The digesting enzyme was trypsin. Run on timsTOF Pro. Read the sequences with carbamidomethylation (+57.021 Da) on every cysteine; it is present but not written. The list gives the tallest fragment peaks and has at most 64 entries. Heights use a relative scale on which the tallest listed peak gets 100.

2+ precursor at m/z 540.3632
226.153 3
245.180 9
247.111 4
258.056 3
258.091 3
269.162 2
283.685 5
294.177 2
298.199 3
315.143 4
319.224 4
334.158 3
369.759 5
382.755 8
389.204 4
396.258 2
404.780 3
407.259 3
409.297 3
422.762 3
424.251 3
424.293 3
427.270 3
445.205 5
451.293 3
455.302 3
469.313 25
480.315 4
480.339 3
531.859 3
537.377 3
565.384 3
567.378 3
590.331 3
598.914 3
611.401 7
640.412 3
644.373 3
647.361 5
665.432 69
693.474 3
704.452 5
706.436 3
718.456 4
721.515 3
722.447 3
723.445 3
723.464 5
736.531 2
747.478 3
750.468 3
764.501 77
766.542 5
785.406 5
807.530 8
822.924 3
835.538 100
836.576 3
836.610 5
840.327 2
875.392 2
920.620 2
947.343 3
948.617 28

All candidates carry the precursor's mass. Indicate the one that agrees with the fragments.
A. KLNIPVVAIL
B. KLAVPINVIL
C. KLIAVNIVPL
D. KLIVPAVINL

Option A. Matched ions (b and y): 7 for A, 2 for B, 1 for C and 1 for D.

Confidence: almost certain
Fragment assignments:
ion	m/z
b5++	283.69
b7++	382.76
int. NIPV	424.25
b4+	469.31
int. PVVAI	480.32
b6+	665.43
b7-NH3+	747.48
b7+	764.50
b8+	835.54
a9+	920.62
b9+	948.62